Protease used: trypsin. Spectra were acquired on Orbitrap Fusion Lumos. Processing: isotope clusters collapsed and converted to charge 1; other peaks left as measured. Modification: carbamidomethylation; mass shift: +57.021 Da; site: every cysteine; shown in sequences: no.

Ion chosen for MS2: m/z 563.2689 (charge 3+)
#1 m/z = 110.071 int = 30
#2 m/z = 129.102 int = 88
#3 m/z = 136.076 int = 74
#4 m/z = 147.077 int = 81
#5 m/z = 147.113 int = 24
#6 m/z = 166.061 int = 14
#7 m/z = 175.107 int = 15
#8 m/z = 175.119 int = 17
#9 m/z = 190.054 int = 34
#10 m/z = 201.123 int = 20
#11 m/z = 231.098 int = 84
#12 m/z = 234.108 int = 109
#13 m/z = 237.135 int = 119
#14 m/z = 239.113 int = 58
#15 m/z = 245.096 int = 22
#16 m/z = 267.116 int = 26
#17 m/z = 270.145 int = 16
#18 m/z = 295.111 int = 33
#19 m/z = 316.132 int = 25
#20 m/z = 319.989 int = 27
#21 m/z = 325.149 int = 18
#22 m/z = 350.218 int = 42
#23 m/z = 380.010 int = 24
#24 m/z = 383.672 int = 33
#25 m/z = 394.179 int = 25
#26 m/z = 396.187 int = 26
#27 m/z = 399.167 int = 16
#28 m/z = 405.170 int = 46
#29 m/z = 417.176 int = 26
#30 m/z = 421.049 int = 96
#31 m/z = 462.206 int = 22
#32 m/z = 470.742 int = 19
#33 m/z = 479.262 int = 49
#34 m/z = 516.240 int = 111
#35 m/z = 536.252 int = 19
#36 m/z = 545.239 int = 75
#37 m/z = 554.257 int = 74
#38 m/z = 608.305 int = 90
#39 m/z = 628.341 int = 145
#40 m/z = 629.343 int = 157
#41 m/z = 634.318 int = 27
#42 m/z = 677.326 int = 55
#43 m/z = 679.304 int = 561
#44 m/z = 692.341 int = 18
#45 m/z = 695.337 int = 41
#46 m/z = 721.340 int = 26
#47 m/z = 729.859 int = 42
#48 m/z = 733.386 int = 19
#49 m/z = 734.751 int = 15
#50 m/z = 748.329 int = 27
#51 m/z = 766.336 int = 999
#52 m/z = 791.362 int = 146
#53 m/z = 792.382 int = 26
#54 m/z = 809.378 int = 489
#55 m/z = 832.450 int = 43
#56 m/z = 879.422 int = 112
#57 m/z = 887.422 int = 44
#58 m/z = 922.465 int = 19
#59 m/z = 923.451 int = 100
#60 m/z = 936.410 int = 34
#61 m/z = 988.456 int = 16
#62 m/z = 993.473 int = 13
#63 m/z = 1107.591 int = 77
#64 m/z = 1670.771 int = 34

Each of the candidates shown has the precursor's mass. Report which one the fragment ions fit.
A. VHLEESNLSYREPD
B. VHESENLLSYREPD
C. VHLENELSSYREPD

The answer is A. Matched b and y ions by option: 14 for A, 9 for B and 9 for C.

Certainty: 0.99
Matched peaks:
766.336  y6
679.304  y5
809.378  b7
791.362  b7-18
237.135  b2
879.422  y7
516.240  y4
608.305  b5
231.098  y2
136.076  Imm-Y
677.326  b6-18
479.262  b4
350.218  b3
695.337  b6
383.672  y6^2
110.071  Imm-H
748.329  y6-18
396.187  b7-18^2
201.123  internal-LS
922.465  b8
993.473  y8